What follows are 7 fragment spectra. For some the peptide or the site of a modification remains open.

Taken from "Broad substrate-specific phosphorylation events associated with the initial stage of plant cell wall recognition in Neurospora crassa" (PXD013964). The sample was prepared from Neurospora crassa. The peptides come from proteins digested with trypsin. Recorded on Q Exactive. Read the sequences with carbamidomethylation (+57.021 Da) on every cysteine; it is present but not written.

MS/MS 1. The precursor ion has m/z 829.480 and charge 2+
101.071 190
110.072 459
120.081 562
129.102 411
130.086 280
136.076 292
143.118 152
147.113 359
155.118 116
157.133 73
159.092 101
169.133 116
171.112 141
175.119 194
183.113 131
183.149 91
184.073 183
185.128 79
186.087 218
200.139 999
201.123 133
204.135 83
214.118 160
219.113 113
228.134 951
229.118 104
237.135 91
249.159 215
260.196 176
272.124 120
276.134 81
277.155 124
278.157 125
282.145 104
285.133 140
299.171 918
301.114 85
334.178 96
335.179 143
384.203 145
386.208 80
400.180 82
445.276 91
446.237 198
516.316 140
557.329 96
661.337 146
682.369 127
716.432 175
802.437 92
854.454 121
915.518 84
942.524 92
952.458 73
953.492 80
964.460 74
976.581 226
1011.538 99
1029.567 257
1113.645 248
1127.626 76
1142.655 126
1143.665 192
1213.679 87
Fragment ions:
a2: 200.139
b2: 228.134
b3: 299.171
imm(F): 120.081
imm(H): 110.072
y1-H2O: 129.102
y1: 147.113
y1-NH3: 130.086
b9: 1029.567
y10: 1113.645
y9: 976.581
AN internal: 186.087
b4: 446.237
y2: 260.196
y7: 716.432
FVH internal: 384.203
y5: 516.316
HF internal: 285.133
LS internal: 201.123
LS-H2O internal: 183.113
b6: 682.369
b10: 1142.655
AF internal: 219.113
b3-NH3: 282.145
b9-H2O: 1011.538
y10 2+: 557.329
b8: 942.524
y4: 445.276
VH internal: 237.135
b11: 1213.679
IA internal: 185.128
IA-CO internal: 157.133
Best match: NIAFVHFLSIANAIK (99%)
Bonds covered: 11 of 14
Observed mass: 1656.945 Da

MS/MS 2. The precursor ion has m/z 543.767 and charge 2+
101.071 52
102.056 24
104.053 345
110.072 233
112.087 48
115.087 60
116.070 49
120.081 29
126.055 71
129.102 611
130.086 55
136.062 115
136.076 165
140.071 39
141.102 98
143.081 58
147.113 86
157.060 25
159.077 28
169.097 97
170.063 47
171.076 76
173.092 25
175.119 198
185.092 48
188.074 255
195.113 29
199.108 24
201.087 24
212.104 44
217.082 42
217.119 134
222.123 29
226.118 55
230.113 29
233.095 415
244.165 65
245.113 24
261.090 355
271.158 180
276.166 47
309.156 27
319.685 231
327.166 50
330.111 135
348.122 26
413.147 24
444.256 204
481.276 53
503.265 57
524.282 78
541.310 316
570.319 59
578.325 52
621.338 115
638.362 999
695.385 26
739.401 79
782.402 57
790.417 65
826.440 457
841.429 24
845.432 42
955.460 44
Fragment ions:
y6: 638.362
y8: 826.440
a2: 233.095
b2: 261.090
imm(M): 104.053
y5: 541.310
y6 2+: 319.685
y4: 444.256
y1: 175.119
y5 2+: 271.158
b3-H2O: 330.111
y6-NH3: 621.338
PA-CO internal: 141.102
PA internal: 169.097
y5-NH3: 524.282
imm(R-NH3): 112.087
y2: 276.166
ES internal: 217.082
PP internal: 195.113
b3: 348.122
AT internal: 173.092
imm(E): 102.056
TP internal: 199.108
Best match: MESTPPPATR (99%)
Bonds covered: 7 of 9
Observed mass: 1085.519 Da

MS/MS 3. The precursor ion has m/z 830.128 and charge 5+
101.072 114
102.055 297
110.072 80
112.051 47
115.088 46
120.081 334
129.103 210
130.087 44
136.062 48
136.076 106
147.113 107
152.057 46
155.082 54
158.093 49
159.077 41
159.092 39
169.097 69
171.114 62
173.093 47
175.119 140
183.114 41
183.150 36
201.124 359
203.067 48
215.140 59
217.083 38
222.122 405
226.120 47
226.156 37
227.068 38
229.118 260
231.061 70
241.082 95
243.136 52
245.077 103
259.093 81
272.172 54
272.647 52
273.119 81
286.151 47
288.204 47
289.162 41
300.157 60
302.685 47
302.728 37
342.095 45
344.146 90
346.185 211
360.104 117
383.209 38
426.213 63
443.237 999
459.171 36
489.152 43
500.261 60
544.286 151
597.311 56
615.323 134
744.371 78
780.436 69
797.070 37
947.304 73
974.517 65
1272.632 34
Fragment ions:
y5: 443.237
y5 2+: 222.122
a2: 201.124
imm(E): 102.055
b2: 229.118
y4: 346.185
y6: 544.286
y1: 175.119
y7: 615.323
EDD internal: 360.104
ED internal: 245.077
EE-H2O internal: 241.082
b3: 344.146
EE internal: 259.093
imm(H): 110.072
y8: 744.371
b8: 947.304
DD internal: 231.061
y5-NH3: 426.213
IDA internal: 300.157
IE-CO internal: 215.140
y7-H2O: 597.311
PG internal: 155.082
IE internal: 243.136
y6 2+: 272.647
y1-NH3: 158.093
DD-CO internal: 203.067
AT internal: 173.093
EDD-H2O internal: 342.095
y3: 289.162
ED-CO internal: 217.083
ED-H2O internal: 227.068
b4: 459.171
Best match: VEDDEDEDIDALIEDLES(+79.97)HDGHDAEEEEEEATPGGGR (90%)
Bonds covered: 11 of 36
Observed mass: 4145.604 Da

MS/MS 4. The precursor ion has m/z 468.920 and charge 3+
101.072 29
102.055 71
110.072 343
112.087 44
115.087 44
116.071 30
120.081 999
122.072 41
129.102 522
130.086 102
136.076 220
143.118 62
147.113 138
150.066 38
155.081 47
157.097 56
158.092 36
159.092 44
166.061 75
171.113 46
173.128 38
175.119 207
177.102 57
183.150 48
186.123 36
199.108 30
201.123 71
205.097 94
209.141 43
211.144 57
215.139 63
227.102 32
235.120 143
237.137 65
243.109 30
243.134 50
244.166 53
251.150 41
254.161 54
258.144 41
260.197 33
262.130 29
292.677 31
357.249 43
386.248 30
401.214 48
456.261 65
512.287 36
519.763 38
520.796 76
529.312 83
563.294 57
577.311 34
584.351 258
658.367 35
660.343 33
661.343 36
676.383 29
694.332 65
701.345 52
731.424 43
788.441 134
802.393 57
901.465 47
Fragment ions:
a2: 129.102
imm(H): 110.072
y1: 147.113
y1-NH3: 130.086
imm(E): 102.055
y7: 802.393
b2: 157.097
y6: 701.345
y8: 901.465
y2-H2O: 258.144
y9 2+: 519.763
Best match: GVIPHVTPDNVEK (99%)
Bonds covered: 6 of 12
Observed mass: 1403.738 Da

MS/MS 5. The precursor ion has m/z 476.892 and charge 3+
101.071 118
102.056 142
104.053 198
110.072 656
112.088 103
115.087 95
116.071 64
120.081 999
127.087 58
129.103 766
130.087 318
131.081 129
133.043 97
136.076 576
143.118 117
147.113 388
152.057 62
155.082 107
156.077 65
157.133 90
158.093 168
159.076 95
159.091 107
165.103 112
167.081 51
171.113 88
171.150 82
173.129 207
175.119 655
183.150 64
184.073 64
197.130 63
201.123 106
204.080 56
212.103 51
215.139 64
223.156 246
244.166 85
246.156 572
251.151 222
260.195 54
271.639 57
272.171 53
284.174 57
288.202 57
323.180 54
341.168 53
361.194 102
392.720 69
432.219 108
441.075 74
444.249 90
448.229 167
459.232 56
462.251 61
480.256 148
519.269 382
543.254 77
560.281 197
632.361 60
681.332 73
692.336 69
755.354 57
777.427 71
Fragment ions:
y1: 175.119
y4: 519.269
y1-NH3: 158.093
y3: 448.229
imm(E): 102.056
imm(W): 159.091
imm(R-NH3): 112.088
y2: 361.194
y5: 632.361
y8-H3PO4 2+: 459.232
Best match: KRESES(+79.97)LASWR (60%); or KRES(+79.97)ESLASWR (40%)
Too few site-determining ions to place the modification firmly.
Observed mass: 1427.654 Da

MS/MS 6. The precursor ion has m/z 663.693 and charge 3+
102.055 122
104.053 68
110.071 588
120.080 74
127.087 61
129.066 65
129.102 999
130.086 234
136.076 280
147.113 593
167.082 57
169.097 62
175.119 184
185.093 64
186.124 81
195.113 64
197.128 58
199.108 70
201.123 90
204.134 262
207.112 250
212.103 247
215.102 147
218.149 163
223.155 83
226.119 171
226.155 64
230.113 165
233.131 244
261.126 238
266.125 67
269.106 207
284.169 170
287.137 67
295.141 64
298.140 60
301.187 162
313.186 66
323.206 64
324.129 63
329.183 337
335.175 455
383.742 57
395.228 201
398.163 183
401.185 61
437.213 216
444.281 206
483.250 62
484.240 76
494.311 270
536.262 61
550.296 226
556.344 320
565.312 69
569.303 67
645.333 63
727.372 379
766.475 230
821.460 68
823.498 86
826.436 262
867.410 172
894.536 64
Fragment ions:
y1-H2O: 129.102
y1: 147.113
y1-NH3: 130.086
y7: 766.475
y4: 444.281
b9: 867.410
b3: 226.119
imm(E): 102.055
y8: 823.498
b2: 129.066
b4-H2O: 295.141
y9: 894.536
y7 2+: 383.742
Best match: AGPSKPAEELDAGPPKPTVK (90%)
Bonds covered: 8 of 19
Observed mass: 1988.057 Da

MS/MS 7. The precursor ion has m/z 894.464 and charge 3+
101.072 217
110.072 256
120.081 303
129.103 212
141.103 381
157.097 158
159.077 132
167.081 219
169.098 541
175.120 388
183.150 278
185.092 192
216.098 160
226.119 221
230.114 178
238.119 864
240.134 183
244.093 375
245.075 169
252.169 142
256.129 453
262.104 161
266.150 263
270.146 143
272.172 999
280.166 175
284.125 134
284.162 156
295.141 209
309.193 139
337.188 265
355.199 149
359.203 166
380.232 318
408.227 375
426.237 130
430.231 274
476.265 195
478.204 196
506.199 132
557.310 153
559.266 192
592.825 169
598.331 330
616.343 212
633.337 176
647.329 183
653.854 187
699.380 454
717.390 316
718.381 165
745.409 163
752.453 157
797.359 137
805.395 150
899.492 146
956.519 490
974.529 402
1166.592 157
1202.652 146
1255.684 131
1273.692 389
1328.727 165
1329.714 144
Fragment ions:
y2: 272.172
PAS-H2O internal: 238.119
PA internal: 169.098
y10-H3PO4: 956.519
y7-H3PO4: 699.380
PAS internal: 256.129
b14: 1273.692
y1: 175.120
PA-CO internal: 141.103
b5-H2O: 408.227
y6-H2O: 598.331
b4-H2O: 337.188
b3-H2O: 266.150
imm(H): 110.072
b2-H2O: 167.081
y6: 616.343
b2: 185.092
AAP internal: 240.134
y5 2+: 280.166
b13-H2O 2+: 592.825
y3: 359.203
b8-H2O: 745.409
a2: 157.097
b3: 284.162
b12-H2O 2+: 557.310
b4: 355.199
b13: 1202.652
y9-H3PO4: 899.492
y7: 797.359
AS internal: 159.077
b14-H2O: 1255.684
b5: 426.237
Best match: SPVAALSHPASIAAPASVGSLT(+79.97)GSISPR (40%); or SPVAALSHPASIAAPASVGSLTGS(+79.97)ISPR (20%); or SPVAALS(+79.97)HPASIAAPASVGSLTGSISPR (15%); or SPVAALSHPAS(+79.97)IAAPASVGSLTGSISPR (5%)
Too few site-determining ions to place the modification firmly.
Observed mass: 2680.370 Da